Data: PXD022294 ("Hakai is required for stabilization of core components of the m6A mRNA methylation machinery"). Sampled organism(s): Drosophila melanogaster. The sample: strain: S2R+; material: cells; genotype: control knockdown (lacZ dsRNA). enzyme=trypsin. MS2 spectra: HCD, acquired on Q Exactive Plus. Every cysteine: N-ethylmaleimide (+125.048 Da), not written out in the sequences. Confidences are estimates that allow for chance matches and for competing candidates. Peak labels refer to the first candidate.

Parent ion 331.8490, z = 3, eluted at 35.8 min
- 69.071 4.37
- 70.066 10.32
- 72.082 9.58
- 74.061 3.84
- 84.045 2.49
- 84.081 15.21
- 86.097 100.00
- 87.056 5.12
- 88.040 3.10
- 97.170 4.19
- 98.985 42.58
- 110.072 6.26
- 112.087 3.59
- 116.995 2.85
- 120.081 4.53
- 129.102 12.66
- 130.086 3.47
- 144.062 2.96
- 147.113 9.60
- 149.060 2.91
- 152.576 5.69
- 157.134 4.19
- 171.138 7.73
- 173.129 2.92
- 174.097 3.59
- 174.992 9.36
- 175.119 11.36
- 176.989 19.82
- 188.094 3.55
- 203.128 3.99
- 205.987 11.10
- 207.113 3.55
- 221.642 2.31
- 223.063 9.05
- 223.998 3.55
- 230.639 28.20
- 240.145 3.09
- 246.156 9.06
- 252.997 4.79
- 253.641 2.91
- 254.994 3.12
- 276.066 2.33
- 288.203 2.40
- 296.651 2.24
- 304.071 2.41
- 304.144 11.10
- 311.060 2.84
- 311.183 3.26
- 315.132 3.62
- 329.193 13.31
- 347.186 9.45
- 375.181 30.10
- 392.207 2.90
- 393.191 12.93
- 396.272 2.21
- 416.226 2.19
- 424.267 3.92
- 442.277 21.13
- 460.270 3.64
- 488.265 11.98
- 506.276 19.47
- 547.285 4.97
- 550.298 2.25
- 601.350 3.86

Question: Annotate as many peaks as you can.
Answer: [(86.097, "L/I immonium"), (112.087, "R-NH3 immonium"), (144.062, "b(2)-NH3++"), (152.576, "b(2)++"), (175.119, "y(1)"), (188.094, "b(3)++"), (221.642, "y(4)-CH4SO++"), (240.145, "b(2)-CH4SO"), (246.156, "y(2)"), (253.641, "y(4)++"), (304.144, "b(2)"), (311.183, "b(3)-CH4SO"), (329.193, "y(3)-CH4SO"), (347.186, "a(3)"), (375.181, "b(3)"), (393.191, "y(3)"), (424.267, "b(4)-CH4SO"), (442.277, "y(4)-CH4SO"), (460.270, "a(4)"), (488.265, "b(4)"), (506.276, "y(4)"), (601.350, "b(5)")]

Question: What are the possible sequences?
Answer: RM(+15.99)AILM(+15.99)AR (confident)

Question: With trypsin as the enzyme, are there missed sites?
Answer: The number of missed sites is 1: after R1.

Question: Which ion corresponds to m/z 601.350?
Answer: m/z 601.350 is labelled b(5), which refers to the first 5 residues (RMAIL), charge 1+.

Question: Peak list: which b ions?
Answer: b2, b3, b4 and b5.

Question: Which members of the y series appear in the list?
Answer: y1, y2, y3 and y4.